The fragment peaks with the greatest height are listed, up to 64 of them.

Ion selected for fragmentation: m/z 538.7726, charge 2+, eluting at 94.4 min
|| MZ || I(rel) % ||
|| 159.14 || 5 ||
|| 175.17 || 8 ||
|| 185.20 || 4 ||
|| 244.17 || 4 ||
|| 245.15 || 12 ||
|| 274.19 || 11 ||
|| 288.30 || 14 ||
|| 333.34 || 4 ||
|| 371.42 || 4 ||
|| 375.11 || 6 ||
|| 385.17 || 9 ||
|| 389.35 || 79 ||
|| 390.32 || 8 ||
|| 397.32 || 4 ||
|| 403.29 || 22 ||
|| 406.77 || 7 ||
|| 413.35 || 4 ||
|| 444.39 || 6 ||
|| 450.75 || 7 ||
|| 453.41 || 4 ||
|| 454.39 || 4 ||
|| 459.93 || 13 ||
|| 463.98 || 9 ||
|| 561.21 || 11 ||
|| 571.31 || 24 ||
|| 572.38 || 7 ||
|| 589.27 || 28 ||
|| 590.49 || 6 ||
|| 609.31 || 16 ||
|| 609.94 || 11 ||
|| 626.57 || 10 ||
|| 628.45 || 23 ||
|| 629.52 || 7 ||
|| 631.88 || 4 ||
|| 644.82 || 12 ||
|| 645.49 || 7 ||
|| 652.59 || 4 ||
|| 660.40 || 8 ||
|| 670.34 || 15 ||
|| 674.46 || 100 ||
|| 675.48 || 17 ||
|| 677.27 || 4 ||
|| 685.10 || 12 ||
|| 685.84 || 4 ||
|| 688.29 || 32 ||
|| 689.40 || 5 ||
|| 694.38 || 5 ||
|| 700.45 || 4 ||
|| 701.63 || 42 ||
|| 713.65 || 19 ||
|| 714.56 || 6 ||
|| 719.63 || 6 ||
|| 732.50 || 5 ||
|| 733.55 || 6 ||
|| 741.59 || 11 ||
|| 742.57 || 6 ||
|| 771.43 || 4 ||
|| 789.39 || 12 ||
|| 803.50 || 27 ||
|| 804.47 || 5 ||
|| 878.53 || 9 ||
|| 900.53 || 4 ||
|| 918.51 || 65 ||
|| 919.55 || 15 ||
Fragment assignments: y1 = 175.17, y2 = 288.30, y3 = 389.35, y5 = 674.46, y6 = 803.50, y7 = 918.51, y7²⁺ = 459.93, b3 = 274.19, b4 = 403.29, b5 = 589.27, b6 = 688.29, b7 = 789.39, y7-H2O = 900.53, b4-H2O = 385.17, b5-H2O = 571.31, b6-H2O = 670.34, b7-H2O = 771.43, a6 = 660.40, y3+i = 390.32, b5-H2O+i = 572.38, y5+i = 675.48, b6+i = 689.40, y6+i = 804.47, y7+i = 919.55
Proposed sequence: SADEWVTLR
Certainty: 0.99
Formula: C47H73N13O16
Monoisotopic mass: 1075.5298 Da
Mass error: +0.8 ppm
Matched intensity: 61%
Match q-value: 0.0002
Protein match: Ferrous iron transporter B (B9G79_09750, A0A1Z3N8N9)
Location: 77-85
Species: Bdellovibrio bacteriovorus

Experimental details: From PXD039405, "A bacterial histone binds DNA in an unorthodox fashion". Sample details: organism: Bdellovibrio bacteriovorus; material: cells; extract: sucrose gradient top fraction (soluble cytosolic proteins); method: LTQ Orbitrap Velos, CID, 120 min stepped gradient. The enzyme used for digestion was trypsin. MS2 fragmentation method: CID. MS2 resolution: low (0.5 m/z tolerance).